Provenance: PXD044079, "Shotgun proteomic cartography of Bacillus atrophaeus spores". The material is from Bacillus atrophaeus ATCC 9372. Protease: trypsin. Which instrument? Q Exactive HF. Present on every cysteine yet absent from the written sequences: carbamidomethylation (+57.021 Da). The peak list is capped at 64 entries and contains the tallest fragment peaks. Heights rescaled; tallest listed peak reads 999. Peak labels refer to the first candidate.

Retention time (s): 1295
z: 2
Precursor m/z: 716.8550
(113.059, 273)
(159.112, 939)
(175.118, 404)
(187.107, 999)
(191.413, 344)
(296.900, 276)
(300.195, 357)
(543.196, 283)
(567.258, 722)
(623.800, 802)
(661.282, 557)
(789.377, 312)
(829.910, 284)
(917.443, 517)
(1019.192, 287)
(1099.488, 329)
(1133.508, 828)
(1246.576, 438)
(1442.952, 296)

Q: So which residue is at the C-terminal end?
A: Arginine, symbol R.

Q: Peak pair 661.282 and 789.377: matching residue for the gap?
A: The difference is 128.095, which corresponds to lysine (K), residue mass 128.095.

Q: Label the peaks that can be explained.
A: y1 +R (175.118) | y6 (661.282) | y7 +K (789.377) | y8 +Q (917.443) | y10 +SE (1133.508) | y10 2+ (567.258) | y11 +L (1246.576) | y11 2+ (623.800) | b2 +SV (187.107) | b3 +L (300.195) | a2 (159.112)

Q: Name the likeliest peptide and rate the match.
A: SVLSEQKENGADR
Probability correct: 99%

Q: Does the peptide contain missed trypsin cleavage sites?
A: 1, on the C-terminal side of K7.

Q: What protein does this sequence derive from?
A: Aminomethyltransferase (gcvT, A0ABN3ZFM5), residues 271 to 283.

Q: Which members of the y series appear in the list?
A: y1, y6, y7, y8, y10 and y11.